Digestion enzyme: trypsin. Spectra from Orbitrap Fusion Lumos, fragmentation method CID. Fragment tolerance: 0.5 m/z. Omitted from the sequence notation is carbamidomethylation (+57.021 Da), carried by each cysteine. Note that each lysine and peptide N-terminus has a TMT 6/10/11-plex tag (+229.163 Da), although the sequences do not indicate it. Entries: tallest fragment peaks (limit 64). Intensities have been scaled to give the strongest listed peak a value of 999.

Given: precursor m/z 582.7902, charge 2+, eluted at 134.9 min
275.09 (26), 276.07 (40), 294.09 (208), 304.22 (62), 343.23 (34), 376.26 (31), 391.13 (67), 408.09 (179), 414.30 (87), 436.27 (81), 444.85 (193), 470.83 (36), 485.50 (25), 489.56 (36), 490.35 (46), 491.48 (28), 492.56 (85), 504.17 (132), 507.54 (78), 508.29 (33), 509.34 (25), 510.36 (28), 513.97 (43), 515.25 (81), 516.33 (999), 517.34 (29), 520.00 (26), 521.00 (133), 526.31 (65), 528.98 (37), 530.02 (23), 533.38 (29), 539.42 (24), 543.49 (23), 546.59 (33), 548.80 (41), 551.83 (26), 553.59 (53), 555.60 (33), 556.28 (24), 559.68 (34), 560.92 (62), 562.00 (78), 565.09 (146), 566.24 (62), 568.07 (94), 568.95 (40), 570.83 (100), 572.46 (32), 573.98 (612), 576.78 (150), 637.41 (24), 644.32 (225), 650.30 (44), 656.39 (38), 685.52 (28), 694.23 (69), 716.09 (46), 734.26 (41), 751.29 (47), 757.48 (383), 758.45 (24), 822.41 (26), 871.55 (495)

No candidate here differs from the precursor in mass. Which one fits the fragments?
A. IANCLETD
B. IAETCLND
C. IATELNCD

It is C, IATELNCD.

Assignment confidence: almost certain, 99%
Assignments: 276.07 (y2-H2O), 294.09 (y2), 343.23 (b1), 391.13 (y3-NH3), 408.09 (y3), 414.30 (b2), 504.17 (y4-NH3), 515.25 (b3), 573.98 (parent-H2O^2), 644.32 (b4), 650.30 (y5), 734.26 (y6-NH3), 751.29 (y6), 757.48 (b5), 758.45 (b5 isotope), 822.41 (y7), 871.55 (b6)